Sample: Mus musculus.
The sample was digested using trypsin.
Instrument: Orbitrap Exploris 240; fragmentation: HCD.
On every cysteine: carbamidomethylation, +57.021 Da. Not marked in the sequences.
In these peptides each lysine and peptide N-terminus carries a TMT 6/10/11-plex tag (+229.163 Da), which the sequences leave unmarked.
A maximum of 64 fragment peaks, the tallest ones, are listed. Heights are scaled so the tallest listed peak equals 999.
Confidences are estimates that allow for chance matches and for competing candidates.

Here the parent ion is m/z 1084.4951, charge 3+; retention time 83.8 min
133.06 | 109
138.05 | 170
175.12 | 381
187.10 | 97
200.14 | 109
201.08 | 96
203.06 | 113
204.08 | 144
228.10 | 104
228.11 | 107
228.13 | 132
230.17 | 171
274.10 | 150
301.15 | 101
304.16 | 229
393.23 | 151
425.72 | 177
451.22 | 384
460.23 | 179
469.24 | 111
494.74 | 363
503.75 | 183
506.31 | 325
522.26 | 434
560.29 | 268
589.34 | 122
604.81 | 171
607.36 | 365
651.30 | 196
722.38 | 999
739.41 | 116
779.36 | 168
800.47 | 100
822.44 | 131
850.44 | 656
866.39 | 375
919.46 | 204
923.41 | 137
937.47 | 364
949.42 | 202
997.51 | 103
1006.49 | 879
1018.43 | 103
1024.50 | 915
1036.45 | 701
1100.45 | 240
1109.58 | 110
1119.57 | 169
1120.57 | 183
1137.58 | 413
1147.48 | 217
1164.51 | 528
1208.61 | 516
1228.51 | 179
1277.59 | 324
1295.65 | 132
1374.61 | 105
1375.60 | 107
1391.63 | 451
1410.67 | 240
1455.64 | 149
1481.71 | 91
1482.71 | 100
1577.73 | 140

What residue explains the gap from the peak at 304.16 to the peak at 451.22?
With a residue mass of 147.07, phenylalanine (F) matches the gap of 147.06.

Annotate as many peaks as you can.
- 175.12: y1
- 187.10: internal-SV
- 200.14: internal-NL-CO
- 201.08: internal-AE
- 203.06: internal-SD
- 228.13: internal-NL
- 230.17: intact tag
- 274.10: internal-ASD
- 301.15: internal-SVN
- 304.16: y2
- 393.23: b1
- 451.22: y3
- 506.31: b2
- 522.26: y4
- 589.34: b3-H2O
- 607.36: b3
- 651.30: y5
- 722.38: b4
- 779.36: y6
- 822.44: a5
- 850.44: b5
- 866.39: y7
- 919.46: b6-H2O
- 937.47: b6
- 949.42: y8-CH4SO
- 1006.49: b7-H2O
- 1024.50: b7
- 1036.45: y9-CH4SO
- 1100.45: y9
- 1109.58: a8
- 1119.57: b8-H2O
- 1120.57: b8-H2O isotope
- 1137.58: b8
- 1164.51: y10-CH4SO
- 1208.61: b9
- 1228.51: y10
- 1277.59: y11-CH4SO
- 1295.65: b10
- 1391.63: y12-CH4SO
- 1410.67: b11
- 1455.64: y12
- 1481.71: b12
- 1482.71: b12 isotope
- 1577.73: y14-CH4SO

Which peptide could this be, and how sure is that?
YLTDQSSLASDAESVNLQSM[Oxidation]SQEAFER
ID confidence: high, 99%

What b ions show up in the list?
b1, b2, b3, b4, b5, b6, b7, b8, b9, b10, b11 and b12.

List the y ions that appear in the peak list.
y1, y2, y3, y4, y5, y6, y7, y9, y10 and y12.